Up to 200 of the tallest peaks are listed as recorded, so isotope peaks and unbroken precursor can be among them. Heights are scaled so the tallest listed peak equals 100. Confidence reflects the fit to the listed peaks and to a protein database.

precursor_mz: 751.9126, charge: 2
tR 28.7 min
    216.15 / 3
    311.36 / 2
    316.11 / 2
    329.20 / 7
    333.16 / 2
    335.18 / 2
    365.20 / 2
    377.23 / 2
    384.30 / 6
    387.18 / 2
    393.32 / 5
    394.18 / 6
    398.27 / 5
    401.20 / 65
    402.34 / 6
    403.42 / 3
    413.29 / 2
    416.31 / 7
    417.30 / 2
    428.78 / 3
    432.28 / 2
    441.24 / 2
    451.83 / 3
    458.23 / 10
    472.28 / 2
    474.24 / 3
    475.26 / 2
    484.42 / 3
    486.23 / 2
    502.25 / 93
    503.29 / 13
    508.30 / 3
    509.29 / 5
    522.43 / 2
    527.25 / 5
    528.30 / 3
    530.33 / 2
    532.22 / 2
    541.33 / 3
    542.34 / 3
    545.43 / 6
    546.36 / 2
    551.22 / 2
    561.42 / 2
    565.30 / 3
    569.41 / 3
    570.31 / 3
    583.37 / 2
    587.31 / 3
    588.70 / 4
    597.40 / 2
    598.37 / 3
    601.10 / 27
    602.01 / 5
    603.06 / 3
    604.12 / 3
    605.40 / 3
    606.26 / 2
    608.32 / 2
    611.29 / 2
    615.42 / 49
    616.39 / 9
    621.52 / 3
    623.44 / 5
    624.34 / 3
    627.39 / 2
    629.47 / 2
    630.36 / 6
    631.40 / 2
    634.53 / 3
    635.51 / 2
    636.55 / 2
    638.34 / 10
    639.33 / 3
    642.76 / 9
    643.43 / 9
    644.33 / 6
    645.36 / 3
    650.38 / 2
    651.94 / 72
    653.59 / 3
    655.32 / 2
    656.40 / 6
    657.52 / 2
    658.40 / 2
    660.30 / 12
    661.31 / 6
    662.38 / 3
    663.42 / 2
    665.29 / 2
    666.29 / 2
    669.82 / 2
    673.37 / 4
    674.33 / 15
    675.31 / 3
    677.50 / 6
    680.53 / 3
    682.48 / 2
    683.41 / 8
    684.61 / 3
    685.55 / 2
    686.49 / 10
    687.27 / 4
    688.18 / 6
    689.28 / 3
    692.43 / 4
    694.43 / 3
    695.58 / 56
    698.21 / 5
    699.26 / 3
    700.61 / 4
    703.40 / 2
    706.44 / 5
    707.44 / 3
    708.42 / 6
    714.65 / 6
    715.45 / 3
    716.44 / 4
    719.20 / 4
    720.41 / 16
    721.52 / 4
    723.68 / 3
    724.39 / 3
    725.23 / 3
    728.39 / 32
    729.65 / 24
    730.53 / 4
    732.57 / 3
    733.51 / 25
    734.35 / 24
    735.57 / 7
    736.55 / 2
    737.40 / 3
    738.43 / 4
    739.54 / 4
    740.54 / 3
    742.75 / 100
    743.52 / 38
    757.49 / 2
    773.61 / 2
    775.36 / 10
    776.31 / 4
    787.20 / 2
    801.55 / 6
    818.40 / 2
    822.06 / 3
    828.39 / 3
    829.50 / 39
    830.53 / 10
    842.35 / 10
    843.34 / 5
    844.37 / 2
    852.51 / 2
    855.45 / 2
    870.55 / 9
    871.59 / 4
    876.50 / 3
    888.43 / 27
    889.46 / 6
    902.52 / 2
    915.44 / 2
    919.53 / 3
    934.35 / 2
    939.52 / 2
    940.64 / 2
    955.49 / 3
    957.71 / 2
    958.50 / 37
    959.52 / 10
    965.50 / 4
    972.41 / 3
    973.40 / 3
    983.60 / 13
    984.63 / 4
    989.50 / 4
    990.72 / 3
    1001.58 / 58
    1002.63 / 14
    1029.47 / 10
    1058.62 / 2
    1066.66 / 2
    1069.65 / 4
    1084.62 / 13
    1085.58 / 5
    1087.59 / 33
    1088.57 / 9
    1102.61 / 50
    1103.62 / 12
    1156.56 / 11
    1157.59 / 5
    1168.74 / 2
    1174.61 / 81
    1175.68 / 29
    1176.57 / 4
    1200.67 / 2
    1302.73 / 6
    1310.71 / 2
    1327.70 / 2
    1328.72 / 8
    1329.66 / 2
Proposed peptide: ISKSEETLLTPER (99%)
Mods: none; Calculated monoisotopic mass: 1501.7988 Da; Backbone bonds with an ion: 11 of 12; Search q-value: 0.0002
Peak annotations: b3 = 329.20 | b4-H2O = 398.27 | y3 = 401.20 | y3 M+1 = 402.34 | b4 = 416.31 | b4 M+1 = 417.30 | y4 = 502.25 | y4 M+1 = 503.29 | b5-H2O = 527.25 | y5-NH3 = 598.37 | y5 = 615.42 | y5 M+1 = 616.39 | y11^2 = 651.94 | b6 = 674.33 | b6 M+1 = 675.31 | y12-H2O^2 = 686.49 | y12^2 = 695.58 | y6 = 728.39 | prec-H2O^2 = 742.75 | b7 = 775.36 | b7 M+1 = 776.31 | y7 = 829.50 | y7 M+1 = 830.53 | b8-H2O = 870.55 | b8-H2O M+1 = 871.59 | b8 = 888.43 | b8 M+1 = 889.46 | y8 = 958.50 | y8 M+1 = 959.52 | b9-H2O = 983.60 | b9-H2O M+1 = 984.63 | b9 = 1001.58 | b9 M+1 = 1002.63 | b10-H2O = 1084.62 | y9 = 1087.59 | y9 M+1 = 1088.57 | b10 = 1102.61 | b10 M+1 = 1103.62 | y10-H2O = 1156.56 | y10 = 1174.61 | y10 M+1 = 1175.68 | y11 = 1302.73 | b12-H2O = 1310.71 | b12 = 1328.72 | b12 M+1 = 1329.66

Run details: The sample: run type: standard; material: synthetic tryptic peptide pool. Acquisition details: instrument Orbitrap Fusion ETD, fragmentation CID. Low-resolution MS/MS; allow 0.5 m/z on fragment masses. No biological sample was used; the peptides were synthesised.